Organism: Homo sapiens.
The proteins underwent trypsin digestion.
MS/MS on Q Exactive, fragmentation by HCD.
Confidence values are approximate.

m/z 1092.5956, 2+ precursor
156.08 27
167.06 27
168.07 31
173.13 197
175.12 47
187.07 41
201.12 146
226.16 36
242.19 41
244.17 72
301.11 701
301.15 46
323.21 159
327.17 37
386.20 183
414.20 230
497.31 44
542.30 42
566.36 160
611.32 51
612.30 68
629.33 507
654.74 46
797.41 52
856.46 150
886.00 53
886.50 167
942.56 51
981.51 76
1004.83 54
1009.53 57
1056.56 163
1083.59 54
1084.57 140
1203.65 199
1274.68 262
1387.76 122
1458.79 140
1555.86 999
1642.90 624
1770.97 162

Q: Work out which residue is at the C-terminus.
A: Arginine, symbol R.

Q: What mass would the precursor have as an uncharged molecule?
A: Applying (m/z − 1.00728) × 2 yields 2183.177 Da.

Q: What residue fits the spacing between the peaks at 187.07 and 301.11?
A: Measured gap 114.04 versus residue mass 114.04: a match to asparagine (N).

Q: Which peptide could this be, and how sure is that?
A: DANIKSPALAFSLAATAQAAPR
Assignment confidence: 0.99

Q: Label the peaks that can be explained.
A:
internal-SL-CO 173.13
y1 175.12
b2 187.07
internal-SL 201.12
internal-IK 242.19
b3 301.11
a4 386.20
b4 414.20
b5 542.30
b6-H2O 611.32
b6-NH3 612.30
b6 629.33
b8 797.41
y9 856.46
y18++ 886.00
y19++ 942.56
y11 1056.56
precursor-H2O++ 1083.59
y12 1203.65
y13 1274.68
y14 1387.76
y15 1458.79
y16 1555.86
b17 1642.90
b18 1770.97